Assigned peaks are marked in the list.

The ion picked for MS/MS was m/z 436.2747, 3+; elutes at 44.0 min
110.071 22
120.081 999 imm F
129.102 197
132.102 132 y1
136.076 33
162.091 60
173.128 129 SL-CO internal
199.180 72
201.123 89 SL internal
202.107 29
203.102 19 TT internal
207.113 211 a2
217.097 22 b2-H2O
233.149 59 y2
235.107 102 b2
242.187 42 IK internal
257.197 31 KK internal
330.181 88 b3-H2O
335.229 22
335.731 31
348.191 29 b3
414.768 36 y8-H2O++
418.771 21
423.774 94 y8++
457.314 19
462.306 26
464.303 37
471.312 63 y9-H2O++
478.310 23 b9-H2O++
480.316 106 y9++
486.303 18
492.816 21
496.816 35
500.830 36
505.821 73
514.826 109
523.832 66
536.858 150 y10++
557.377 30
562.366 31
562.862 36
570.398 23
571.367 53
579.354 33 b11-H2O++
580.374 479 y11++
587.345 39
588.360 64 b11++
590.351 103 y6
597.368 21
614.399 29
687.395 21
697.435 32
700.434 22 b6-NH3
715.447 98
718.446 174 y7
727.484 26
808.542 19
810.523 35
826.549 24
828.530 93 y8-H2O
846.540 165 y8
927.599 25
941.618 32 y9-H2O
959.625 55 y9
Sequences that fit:
1. FSLIKKGKATTI | secure
Modified residues: none; Molecular formula: C61H107N15O16; Share of listed intensity explained: 71%; Backbone bonds with an ion: 8 of 11; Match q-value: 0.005; Protein: Carbamoyl-phosphate synthase [ammonia], mitochondrial (CPS1, P31327); Residues: 395-406; Taxon: Homo sapiens; Order taken from the database: G7-T10

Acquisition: Species sampled: Homo sapiens. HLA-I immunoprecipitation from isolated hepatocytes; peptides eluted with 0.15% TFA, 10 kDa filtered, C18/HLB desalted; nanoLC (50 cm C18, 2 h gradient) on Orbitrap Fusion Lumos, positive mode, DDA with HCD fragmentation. Recorded for this sample: extract: HLA-I bound peptides (immunoprecipitation). The peptides were not produced by a protease digestion step. Instrument: Orbitrap Fusion Lumos, HCD.